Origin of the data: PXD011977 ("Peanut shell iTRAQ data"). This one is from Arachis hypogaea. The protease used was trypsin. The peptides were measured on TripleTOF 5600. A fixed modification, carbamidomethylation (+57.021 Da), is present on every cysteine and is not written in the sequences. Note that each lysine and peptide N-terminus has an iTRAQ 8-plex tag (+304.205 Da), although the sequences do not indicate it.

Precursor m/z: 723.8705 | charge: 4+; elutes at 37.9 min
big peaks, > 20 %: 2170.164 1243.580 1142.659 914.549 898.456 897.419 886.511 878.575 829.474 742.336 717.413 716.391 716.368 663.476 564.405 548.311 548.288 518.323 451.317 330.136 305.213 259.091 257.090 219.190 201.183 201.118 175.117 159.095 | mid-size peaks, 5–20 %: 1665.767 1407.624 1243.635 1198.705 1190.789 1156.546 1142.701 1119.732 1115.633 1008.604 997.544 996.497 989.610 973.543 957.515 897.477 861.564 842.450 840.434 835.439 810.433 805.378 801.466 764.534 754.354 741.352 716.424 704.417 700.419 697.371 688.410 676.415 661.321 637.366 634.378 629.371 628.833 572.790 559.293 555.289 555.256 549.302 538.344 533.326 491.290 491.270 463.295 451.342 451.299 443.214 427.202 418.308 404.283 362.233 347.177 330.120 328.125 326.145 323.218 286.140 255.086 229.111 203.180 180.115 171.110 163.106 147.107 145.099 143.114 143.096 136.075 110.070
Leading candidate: GEGPAIGIDLGTTYSCVGVWQHDR
Match probability: 0.99
Competing matches: none in contention
Modified residues: only the fixed ones
Chemical formula: C119[13C]7H194N35[15N]O40S
Calculated monoisotopic mass: 2891.4179 Da
Precursor mass error: +12.1 ppm
Share of listed intensity explained: 25%
Bonds covered: 16 of 23
Species: Arachis hypogaea
Neutral mass: 2891.453 Da
Order not fixed by the main ion series: P4-A5, I8-L10, G11-T12, T13-Y14, G18-V19, H22-D23
Fragment annotation:
immonium H	110.07
immonium Y	136.08
y1	175.12
int. GID	286.14
whole tag	305.21
b1	362.23
y3	427.20
b2	491.27
b3	548.29
y4	555.26
b5	716.39
y5	741.35
y12++	754.35
b6	829.47
b7	886.51
y7	897.42
y8	996.50
y9	1156.55
y10	1243.58
y14	1665.77